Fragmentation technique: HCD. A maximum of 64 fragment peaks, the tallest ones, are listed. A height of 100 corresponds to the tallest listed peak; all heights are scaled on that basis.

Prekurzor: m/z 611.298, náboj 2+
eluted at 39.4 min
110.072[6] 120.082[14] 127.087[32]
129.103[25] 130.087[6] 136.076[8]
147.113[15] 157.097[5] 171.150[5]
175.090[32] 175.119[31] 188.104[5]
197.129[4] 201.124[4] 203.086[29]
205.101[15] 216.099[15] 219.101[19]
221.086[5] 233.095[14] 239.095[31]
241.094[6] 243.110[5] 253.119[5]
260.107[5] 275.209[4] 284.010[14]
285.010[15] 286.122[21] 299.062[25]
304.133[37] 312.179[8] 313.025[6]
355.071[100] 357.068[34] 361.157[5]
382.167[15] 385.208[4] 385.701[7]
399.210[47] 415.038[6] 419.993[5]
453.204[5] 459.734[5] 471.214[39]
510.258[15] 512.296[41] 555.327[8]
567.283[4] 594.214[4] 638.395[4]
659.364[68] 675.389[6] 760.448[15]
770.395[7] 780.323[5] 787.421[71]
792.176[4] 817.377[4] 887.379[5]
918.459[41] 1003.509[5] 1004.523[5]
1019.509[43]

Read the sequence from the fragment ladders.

From precursor m/z 611.298 and charge 2+, the neutral mass comes to 1220.581 Da.

y ions, from the C-terminus, starting at water plus a proton (19.018):
y1 175.119: +156.101 = R
y2 312.179: +137.060 = H
y3 399.210: +87.031 = S
y4 512.296: +113.086 = L/I
y5 659.364: +147.068 = F
y6 787.421: +128.057 = Q
y7 918.459: +131.038 = M
y8 1019.509: +101.050 = T
What remains between the final y ion and the whole peptide (MH+)? 202.08 = possibly A + M, or T + T

b series, N-terminal residue first, counted from a proton (1.007):
b2 203.086: +202.079 = possibly A + M, or D + S, or T + T
b3 304.133: +101.047 = T

The steps fix <gap 202.079>TMQFLSHR, where a mass stands for residues that they leave open. L = Leu or Ile.

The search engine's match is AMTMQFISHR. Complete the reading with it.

202.079 Da is AM, whose residues add up to 202.078.
Its calculated mass is 1220.579 Da, and the precursor gives 1220.581.

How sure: 0.99
Fragment matches: 110.07 is Imm-H, 120.08 is Imm-F, 175.09 is a2+, 175.12 is y1+, 201.12 is internal IS, 203.09 is b2+, 205.10 is internal MT-CO, 233.10 is internal MT, 260.11 is internal MQ, 286.12 is b3-H2O+, 304.13 is b3+, 312.18 is y2+, 361.16 is internal TMQ, 385.21 is y6-H2O++, 385.70 is y6-NH3++, 399.21 is y3+, 459.73 is y7++, 510.26 is y8++, 512.30 is y4+, 659.36 is y5+, 770.40 is y6-NH3+, 787.42 is y6+, 918.46 is y7+, 1019.51 is y8+